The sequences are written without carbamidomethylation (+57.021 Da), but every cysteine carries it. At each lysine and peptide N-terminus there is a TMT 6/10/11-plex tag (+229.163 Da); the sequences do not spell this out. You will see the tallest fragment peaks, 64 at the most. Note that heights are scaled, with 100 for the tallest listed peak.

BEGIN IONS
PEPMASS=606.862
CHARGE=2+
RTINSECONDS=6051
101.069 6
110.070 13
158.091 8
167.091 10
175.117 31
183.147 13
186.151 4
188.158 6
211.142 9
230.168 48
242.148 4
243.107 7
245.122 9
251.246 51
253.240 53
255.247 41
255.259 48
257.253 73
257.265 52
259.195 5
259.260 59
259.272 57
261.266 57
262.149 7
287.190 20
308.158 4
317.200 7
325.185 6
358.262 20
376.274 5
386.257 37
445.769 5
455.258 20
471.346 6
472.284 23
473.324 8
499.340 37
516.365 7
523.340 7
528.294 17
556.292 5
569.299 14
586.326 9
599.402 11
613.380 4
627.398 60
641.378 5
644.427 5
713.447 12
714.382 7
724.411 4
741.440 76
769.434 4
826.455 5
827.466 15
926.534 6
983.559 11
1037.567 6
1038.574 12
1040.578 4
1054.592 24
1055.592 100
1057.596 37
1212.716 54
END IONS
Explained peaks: y1 +R 175.117, y2 +S 262.149, y4 +PL 472.284, y5 +N 586.326, y6 +Q 714.382, y7 +L 827.466, y8 +V 926.534, b1 +G 287.190, b2 +V 386.257, b3 +L 499.340, b4 +Q 627.398, b5 +N 741.440, y1-NH3 158.091, y2-NH3 245.122, y4-NH3 455.258, y5-NH3 569.299, b5-NH3 724.411, a1 259.195, a2 358.262, a3 471.346, a4 599.402, a5 713.447, precursor 1212.716, int NPL 325.185, imm(Q) 101.069, cleaved tag 230.168
Best candidate: GVLQNPLSR, 0.99
PTMs: only the fixed ones; Elemental formula: C50[13C]4H94N15[15N]O15; Specificity: one end was not made by the enzyme

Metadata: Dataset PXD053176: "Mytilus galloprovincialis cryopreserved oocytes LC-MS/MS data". The sample was obtained from Mytilus galloprovincialis. Experimental condition: material: oocytes; multiplexed conditions: seawater control, DMSO 1.5 M, ethylene glycol 1.5 M, each cryoprotectant with flash freezing or monitored slow freezing; fraction: 7. The peptides come from proteins digested with trypsin. Spectra were acquired on LTQ Orbitrap Elite.